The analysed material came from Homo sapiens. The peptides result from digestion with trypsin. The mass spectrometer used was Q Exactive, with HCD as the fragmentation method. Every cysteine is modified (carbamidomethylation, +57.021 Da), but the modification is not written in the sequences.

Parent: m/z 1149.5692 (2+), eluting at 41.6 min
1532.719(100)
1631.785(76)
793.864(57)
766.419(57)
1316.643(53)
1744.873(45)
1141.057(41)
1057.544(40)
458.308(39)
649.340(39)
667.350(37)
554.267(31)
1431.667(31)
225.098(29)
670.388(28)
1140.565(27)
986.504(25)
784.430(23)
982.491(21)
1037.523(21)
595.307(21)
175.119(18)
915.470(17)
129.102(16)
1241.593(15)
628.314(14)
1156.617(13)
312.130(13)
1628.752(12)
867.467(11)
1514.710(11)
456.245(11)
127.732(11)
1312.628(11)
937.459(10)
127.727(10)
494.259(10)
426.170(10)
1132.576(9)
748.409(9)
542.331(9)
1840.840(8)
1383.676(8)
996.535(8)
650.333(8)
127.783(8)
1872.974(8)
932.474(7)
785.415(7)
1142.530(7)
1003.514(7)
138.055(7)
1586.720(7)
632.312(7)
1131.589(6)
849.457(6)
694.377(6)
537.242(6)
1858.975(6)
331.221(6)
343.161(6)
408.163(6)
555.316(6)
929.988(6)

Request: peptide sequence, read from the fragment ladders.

The precursor m/z of 1149.5692 at charge 2+ translates to a neutral mass of 2297.124 Da.

In the y series, reading runs from the C-terminus and begins at water plus a proton (19.018):
y1 175.119: +156.101 = R
y 458.308: +283.189 = a gap, left open
y 670.388: +212.080 = possibly D + P (order not shown)
y 784.430: +114.042 = N
y 915.470: +131.040 = M
y 986.504: +71.034 = A
y 1057.544: +71.040 = A
y 1156.617: +99.073 = V
y 1316.643: +160.026 = C(+57.02)
y 1431.667: +115.024 = D
y 1532.719: +101.052 = T
y 1631.785: +99.066 = V
y 1744.873: +113.088 = L/I
y 1872.974: +128.101 = K
Step from the last y ion to MH+: 425.16 = a gap, left open

From a start of one proton (1.007), the b ions read from the N-terminal end:
b2 225.098: +224.091 = possibly H + S (order not shown)
b3 312.130: +87.032 = S
b4 426.170: +114.040 = N
b5 554.267: +128.097 = K
b6 667.350: +113.083 = L/I
b7 766.419: +99.069 = V
b8 867.467: +101.048 = T
b9 982.491: +115.024 = D
b10 1142.530: +160.039 = C(+57.02)
b11 1241.593: +99.063 = V
b12 1312.628: +71.035 = A
b13 1383.676: +71.048 = A
b14 1514.710: +131.034 = M
b15 1628.752: +114.042 = N
b17 1840.840: +212.088 = possibly D + P (order not shown)

The steps fix [gap 224.091]SNKLVTDCVAAMN[gap 212.088][gap 283.189]R, where a mass stands for residues that they leave open. Any L could be I.

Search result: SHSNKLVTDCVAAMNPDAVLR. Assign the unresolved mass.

Gap 224.091 -> SH (224.091)
Gap 212.088 -> PD (212.080)
Gap 283.189 -> AVL (283.190)
Calculated mass 2297.126 Da; observed 2297.124 Da.

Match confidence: near certain
Fragment ions: 175.119 (y1), 225.098 (b2), 312.130 (b3), 408.163 (b4-H2O), 426.170 (b4), 458.308 (y4), 537.242 (b5-NH3), 554.267 (b5), 649.340 (b6-H2O), 667.350 (b6), 670.388 (y6), 748.409 (b7-H2O), 766.419 (b7), 784.430 (y7), 849.457 (b8-H2O), 867.467 (b8), 915.470 (y8), 982.491 (b9), 986.504 (y9), 1037.523 (y19++), 1057.544 (y10), 1140.565 (prec-H2O++), 1141.057 (prec-NH3++), 1142.530 (b10), 1156.617 (y11), 1241.593 (b11), 1312.628 (b12), 1316.643 (y12), 1383.676 (b13), 1431.667 (y13), 1514.710 (b14), 1532.719 (y14), 1628.752 (b15), 1631.785 (y15), 1744.873 (y16), 1840.840 (b17), 1872.974 (y17)